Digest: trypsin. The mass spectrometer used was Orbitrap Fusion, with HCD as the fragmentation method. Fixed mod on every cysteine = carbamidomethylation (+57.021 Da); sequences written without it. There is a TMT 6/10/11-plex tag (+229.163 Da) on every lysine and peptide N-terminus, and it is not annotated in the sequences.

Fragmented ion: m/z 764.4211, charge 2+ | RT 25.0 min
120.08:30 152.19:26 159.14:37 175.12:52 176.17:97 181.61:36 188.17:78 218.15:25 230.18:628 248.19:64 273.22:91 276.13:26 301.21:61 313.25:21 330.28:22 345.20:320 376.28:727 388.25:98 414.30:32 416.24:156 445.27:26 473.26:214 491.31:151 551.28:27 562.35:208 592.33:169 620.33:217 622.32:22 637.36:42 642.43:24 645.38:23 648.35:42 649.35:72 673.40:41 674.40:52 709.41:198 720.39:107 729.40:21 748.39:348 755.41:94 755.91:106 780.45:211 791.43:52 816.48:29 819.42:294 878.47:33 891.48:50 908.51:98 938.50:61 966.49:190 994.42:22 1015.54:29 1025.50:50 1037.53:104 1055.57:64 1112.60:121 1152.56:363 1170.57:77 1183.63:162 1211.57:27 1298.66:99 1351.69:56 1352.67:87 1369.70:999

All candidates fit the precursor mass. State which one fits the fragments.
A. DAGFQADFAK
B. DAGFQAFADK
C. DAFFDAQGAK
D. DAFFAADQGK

DAGFQAFADK, choice B.

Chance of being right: 99%
What each peak is: imm. F = 120.08; int. FQ = 276.13; b1 = 345.20; y1 = 376.28; a2 = 388.25; b2 = 416.24; a3 = 445.27; b3 = 473.26; y2 = 491.31; y3 = 562.35; a4 = 592.33; b4 = 620.33; y4 = 709.41; a5 = 720.39; b5 = 748.39; precursor-H2O(2+) = 755.41; precursor-NH3(2+) = 755.91; y5 = 780.45; a6 = 791.43; b6 = 819.42; y6-NH3 = 891.48; y6 = 908.51; a7 = 938.50; b7 = 966.49; b8 = 1037.53; y7 = 1055.57; y8 = 1112.60; b9 = 1152.56; y9 = 1183.63